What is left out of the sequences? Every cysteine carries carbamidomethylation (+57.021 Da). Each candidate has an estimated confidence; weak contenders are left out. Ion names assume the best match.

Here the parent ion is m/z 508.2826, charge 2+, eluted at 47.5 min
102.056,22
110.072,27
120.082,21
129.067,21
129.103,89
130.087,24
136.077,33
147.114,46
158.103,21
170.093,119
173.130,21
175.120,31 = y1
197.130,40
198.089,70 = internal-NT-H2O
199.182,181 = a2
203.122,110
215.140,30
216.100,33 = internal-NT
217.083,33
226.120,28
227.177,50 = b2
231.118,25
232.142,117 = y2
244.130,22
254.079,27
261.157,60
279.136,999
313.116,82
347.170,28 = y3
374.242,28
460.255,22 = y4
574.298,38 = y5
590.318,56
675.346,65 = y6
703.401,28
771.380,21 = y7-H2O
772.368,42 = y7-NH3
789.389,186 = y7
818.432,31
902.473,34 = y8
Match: LLNTNIDGR (0.99)
Modified residues: none
Formula: C42H74N14O15
Calculated mass: 1014.5458 Da
Mass error: +4.8 ppm
Explained intensity: 31%
Bonds covered: 8 of 8
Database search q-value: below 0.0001
From protein: Small ribosomal subunit protein uS13 (RPS18, A0A1D8PQQ5)
Neutral mass: 1014.551 Da

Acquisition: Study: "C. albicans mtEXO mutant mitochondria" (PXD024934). Sample origin: Candida albicans. The peptides come from proteins digested with trypsin. The spectra come from LTQ Orbitrap Elite, and fragmentation was by HCD.